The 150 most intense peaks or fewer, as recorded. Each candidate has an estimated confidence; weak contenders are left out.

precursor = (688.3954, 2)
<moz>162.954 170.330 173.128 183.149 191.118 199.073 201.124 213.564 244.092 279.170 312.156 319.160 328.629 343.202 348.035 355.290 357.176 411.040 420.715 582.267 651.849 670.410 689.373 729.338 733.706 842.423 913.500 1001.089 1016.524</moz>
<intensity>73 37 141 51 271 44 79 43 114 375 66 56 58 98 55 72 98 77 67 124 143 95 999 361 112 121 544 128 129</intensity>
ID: KVDTLLNELAFL (70%)
Matched peaks: y2 279.170, b3 343.202, int(LNE) 357.176, b6 670.410, b8 913.500

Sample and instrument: Experimental condition: organism: Carassius carassius. Proteins were subjected to digestion with trypsin. Instrument for these spectra: Q Exactive.